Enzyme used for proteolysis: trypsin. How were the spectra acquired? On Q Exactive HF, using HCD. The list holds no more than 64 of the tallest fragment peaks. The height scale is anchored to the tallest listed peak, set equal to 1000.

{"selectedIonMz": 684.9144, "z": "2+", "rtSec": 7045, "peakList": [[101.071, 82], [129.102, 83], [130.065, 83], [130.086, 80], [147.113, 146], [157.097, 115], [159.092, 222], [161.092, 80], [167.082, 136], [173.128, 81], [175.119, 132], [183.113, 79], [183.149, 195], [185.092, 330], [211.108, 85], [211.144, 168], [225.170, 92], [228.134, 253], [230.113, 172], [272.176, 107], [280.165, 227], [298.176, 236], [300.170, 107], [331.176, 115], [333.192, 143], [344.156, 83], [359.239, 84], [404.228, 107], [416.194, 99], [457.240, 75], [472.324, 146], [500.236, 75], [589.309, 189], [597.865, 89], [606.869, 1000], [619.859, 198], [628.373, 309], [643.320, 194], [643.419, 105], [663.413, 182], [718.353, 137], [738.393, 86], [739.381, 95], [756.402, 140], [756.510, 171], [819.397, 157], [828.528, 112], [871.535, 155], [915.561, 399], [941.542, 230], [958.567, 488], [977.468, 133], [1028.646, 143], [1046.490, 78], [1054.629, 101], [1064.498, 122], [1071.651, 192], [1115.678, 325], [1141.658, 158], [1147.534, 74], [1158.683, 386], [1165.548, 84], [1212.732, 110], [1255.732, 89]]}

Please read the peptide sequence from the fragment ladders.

The precursor's neutral mass is 1367.814 Da, given m/z 684.9144 and charge 2+.

Stepping through the y ions from the C-terminus, beginning from water plus a proton (19.018):
y1 175.119: +156.101 = R
y3 359.239: +184.120 = possibly A + L/I
y4 472.324: +113.085 = L/I
y5 643.419: +171.095 = K(+43.01)
y6 756.510: +113.091 = L/I
y7 871.535: +115.025 = D
y8 958.567: +87.032 = S
y9 1071.651: +113.084 = L/I
y10 1158.683: +87.032 = S
y11 1255.732: +97.049 = P
Step from the last y ion to MH+: 113.09 = L/I

For the b series, read from the N-terminus and start from a proton (1.007):
b2 211.144: +210.137 = possibly L/I + P
b3 298.176: +87.032 = S

Result: LPSLSDLK[Carbamyl]L[gap 184.120]R, incomplete where a mass is shown. L is written for L/I.

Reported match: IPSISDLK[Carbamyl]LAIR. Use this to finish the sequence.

Gap 184.120 -> AI (184.121)
Its calculated mass is 1367.814 Da, and the precursor gives 1367.814.

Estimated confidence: 0.90
Fragment ions: 175.12 = y1 | 359.24 = y3 | 472.32 = y4 | 643.42 = y5 | 756.51 = y6 | 871.54 = y7 | 958.57 = y8 | 1071.65 = y9 | 1158.68 = y10 | 1255.73 = y11 | 628.37 = y11++ | 211.14 = b2 | 298.18 = b3 | 941.54 = y8-NH3 | 1054.63 = y9-NH3 | 1141.66 = y10-NH3 | 619.86 = y11-NH3++ | 280.17 = b3-H2O | 183.15 = a2 | 500.24 = internal PSISD